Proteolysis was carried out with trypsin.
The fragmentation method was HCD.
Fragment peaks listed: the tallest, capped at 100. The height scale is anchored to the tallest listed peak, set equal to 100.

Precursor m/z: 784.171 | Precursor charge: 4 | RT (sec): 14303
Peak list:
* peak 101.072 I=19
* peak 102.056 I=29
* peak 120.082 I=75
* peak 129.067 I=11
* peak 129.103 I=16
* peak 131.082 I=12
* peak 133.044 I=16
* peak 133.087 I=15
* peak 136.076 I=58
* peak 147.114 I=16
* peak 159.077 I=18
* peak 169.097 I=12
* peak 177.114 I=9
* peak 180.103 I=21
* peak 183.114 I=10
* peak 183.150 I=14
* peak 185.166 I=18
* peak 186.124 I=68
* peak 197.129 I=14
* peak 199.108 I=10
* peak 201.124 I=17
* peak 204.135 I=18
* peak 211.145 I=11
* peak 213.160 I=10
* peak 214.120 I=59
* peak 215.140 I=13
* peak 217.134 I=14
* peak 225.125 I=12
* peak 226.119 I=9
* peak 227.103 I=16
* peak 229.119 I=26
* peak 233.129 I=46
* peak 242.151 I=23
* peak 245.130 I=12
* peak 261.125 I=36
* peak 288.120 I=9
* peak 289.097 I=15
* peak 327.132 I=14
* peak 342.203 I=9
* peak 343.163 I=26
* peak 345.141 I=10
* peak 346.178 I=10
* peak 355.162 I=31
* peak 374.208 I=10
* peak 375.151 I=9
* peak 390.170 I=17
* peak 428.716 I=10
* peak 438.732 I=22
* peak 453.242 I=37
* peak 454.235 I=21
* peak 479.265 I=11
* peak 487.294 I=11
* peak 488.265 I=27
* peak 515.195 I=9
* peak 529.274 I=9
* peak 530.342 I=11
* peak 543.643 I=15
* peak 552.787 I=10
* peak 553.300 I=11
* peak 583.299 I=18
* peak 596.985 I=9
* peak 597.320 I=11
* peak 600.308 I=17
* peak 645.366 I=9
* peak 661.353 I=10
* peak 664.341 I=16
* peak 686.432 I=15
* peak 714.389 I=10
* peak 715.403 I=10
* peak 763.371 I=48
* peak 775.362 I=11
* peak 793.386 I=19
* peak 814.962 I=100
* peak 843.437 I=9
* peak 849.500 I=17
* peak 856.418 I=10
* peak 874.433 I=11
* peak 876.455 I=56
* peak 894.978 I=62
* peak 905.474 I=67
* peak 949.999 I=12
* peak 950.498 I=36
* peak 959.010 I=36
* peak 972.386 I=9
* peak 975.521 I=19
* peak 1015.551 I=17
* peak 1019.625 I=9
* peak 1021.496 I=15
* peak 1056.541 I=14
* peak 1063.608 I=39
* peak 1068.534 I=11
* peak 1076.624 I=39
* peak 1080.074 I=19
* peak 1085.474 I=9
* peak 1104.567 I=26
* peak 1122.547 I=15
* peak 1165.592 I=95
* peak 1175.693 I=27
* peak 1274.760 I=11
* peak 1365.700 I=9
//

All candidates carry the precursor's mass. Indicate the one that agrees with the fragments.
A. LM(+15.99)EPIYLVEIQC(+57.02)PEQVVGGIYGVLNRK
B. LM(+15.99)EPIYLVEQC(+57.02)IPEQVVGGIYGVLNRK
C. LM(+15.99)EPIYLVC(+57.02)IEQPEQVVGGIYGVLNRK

(A)
Matched b and y ions per candidate: 21 for A, 18 for B and 16 for C.

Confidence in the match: high
Labelled peaks: 147.114 [y1], 530.342 [y4], 686.432 [y6], 849.500 [y7], 1076.624 [y10], 1175.693 [y11], 1274.760 [y12], 814.962 [y15 2+], 543.643 [y15 3+], 894.978 [y16 2+], 596.985 [y16 3+], 959.010 [y17 2+], 1015.551 [y18 2+], 1080.074 [y19 2+], 261.125 [b2], 390.170 [b3], 600.308 [b5], 763.371 [b6], 876.455 [b7], 975.521 [b8], 1104.567 [b9], 129.103 [y1-H2O], 949.999 [y17-H2O 2+], 950.498 [y17-NH3 2+], 197.129 [b2-CH4SO], 233.129 [a2], 214.120 [int. VGG], 342.203 [int. LVE], 355.162 [int. PEQ], 374.208 [int. PIY], 487.294 [int. PIYL], 515.195 [int. QC(+57.02)PE], 553.300 [int. PEQVV], 715.403 [int. PIYLVE], 101.072 [immonium Q], 102.056 [immonium E], 133.044 [immonium C(cam)], 136.076 [immonium Y], 597.320 [y16 3+ iso1]